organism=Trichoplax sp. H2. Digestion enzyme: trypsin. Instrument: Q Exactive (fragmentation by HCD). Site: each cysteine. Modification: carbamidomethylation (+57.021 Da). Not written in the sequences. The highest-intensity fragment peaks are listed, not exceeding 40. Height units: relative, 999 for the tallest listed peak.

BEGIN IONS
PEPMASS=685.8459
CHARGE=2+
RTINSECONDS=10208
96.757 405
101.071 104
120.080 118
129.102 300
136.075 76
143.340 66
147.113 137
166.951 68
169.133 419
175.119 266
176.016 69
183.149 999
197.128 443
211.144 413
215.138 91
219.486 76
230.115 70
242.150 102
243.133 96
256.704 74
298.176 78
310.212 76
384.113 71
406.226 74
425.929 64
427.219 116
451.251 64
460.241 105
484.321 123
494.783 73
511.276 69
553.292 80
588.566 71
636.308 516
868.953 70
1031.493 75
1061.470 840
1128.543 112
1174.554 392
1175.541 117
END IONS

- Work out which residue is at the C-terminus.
  Lysine, K.

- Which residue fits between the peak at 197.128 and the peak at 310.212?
  Difference 113.084, in line with leucine or isoleucine (L/I) (residue mass 113.084).

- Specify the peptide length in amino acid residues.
  12 residues long.

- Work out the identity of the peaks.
  - y1+, 147.11
- y4+, 406.23
- y5+, 553.29
- y9+, 1061.47
- y10+, 1174.55
- y11++, 636.31
- b2+, 197.13
- b3+, 310.21
- y1-H2O+, 129.10
- a2+, 169.13
- internal PL-CO, 183.15
- internal PL, 211.14
- internal PLS, 298.18
- internal PLSE, 427.22
- imm. F, 120.08
- imm. Y, 136.08

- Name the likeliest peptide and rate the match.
  VPLSEYEFASTK
Assignment confidence: almost certain

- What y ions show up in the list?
  y1, y4, y5, y9, y10 and y11.